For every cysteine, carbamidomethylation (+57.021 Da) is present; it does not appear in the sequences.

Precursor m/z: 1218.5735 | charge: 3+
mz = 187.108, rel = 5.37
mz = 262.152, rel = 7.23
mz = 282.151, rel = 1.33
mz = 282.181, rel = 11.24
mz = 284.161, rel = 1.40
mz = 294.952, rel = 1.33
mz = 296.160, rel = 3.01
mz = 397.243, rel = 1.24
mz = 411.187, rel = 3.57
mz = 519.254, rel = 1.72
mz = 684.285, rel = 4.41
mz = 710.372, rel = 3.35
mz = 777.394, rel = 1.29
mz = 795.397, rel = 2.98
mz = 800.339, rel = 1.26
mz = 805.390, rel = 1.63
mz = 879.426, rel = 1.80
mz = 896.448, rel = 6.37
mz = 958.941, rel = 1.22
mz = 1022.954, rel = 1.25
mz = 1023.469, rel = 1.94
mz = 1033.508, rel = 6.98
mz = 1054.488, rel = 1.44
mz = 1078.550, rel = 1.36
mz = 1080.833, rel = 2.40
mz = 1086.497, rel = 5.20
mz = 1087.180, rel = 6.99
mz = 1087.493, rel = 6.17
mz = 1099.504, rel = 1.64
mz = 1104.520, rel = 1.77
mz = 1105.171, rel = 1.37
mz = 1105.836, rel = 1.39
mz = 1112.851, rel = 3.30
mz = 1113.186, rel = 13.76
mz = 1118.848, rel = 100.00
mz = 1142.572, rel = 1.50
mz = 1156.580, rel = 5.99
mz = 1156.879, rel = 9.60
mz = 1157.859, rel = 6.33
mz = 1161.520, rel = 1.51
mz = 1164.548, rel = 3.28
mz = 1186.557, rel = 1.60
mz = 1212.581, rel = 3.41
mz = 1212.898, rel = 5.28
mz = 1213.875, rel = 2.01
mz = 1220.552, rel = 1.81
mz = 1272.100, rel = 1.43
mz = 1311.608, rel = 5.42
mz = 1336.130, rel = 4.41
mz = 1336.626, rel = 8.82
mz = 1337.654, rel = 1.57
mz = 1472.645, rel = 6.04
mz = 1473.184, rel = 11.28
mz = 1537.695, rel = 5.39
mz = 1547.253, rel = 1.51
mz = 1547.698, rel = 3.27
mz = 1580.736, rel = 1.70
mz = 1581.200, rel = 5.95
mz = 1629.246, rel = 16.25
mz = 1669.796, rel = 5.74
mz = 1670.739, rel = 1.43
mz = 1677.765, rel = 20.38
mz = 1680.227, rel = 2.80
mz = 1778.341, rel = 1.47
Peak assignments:
y2 262.152
y4 519.254
y6 795.397
y7 896.448
y8 1033.508
y9 1164.548
y10 1311.608
y13^2+ 805.390
y18^2+ 1142.572
y21^2+ 1336.130
y26^2+ 1580.736
y27^2+ 1629.246
y28^2+ 1677.765
y28^3+ 1118.848
b2 187.108
b4 397.243
b7 710.372
b18^2+ 1022.954
y6-H2O 777.394
y7-NH3 879.426
b3-H2O 282.181
b20-NH3^2+ 1099.504
precursor-H2O^3+ 1212.581
precursor-NH3^3+ 1212.898
internal-PPSE 411.187
y21^2+ isotope 1336.626
Candidate sequences:
  VSLPPSEGTDEEEERELFGLQFMHTYIQESR - 99%
PTMs: none; Molecular formula: C159H241N41O56S; Monoisotopic mass: 3652.6992 Da; Error: -0.1 ppm; Explained intensity: 62%; Cleavages seen: 15 of 30; From protein: Leucine-rich repeat-containing protein 39 (LRRC39, Q96DD0); Protein positions: 284-314; Measured neutral mass: 3652.699 Da

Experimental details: Taxon: Homo sapiens. Digestion enzyme: trypsin. The fragments were produced by HCD.